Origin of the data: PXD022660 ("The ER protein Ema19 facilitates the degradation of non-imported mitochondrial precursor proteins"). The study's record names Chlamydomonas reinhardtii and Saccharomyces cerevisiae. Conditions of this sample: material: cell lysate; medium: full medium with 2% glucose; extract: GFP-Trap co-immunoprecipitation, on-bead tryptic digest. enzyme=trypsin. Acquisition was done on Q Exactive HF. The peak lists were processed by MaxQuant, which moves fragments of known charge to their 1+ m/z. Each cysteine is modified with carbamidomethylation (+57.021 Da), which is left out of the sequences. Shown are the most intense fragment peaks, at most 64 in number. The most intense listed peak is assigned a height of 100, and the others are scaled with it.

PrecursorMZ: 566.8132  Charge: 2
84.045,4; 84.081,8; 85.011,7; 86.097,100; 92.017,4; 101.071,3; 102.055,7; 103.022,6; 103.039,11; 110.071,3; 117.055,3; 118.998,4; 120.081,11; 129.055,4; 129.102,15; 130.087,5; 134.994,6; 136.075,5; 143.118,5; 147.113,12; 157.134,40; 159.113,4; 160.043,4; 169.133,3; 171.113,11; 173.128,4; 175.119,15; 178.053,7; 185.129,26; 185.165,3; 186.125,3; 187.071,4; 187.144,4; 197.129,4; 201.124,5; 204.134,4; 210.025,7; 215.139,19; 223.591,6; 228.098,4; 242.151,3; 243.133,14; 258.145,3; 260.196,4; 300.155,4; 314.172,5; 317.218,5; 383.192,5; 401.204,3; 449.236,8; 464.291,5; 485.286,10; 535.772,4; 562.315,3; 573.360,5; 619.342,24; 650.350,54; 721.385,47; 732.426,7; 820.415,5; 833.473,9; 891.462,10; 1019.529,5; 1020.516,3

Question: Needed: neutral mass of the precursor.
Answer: Mass (neutral) 1131.612 Da, computed as (m/z − 1.00728) × 2.

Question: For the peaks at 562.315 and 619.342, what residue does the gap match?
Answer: The two peaks differ by 57.027; this matches glycine (G), residue mass 57.021.

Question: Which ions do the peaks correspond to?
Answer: [(84.045, "imm E-H2O"), (84.081, "imm K-NH3"), (86.097, "imm L/I"), (102.055, "imm E"), (129.102, "y1-H2O"), (130.087, "y1-NH3"), (143.118, "a2"), (147.113, "y1"), (171.113, "b2"), (186.125, "y2-H2O"), (204.134, "y2"), (258.145, "internal LGS"), (300.155, "b3"), (383.192, "b4-H2O"), (401.204, "b4"), (449.236, "y5"), (562.315, "y6"), (619.342, "y7"), (732.426, "y8"), (833.473, "y9"), (1019.529, "y11")]

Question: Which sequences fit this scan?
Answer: LGETLGLGSTGK - confident, 99%

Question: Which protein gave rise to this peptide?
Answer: Serine/threonine-protein kinase GIN4 (GIN4, Q12263, Saccharomyces cerevisiae), residues 21 to 32.

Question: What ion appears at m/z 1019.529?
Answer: The ion y11 accounts for m/z 1019.529: the last 11 residues (GETLGLGSTGK), charge 1+.

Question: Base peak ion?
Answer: Ion: imm L/I. m/z: 86.097. Corresponds to the immonium ion of leucine or isoleucine.

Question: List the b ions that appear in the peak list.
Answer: b2, b3 and b4.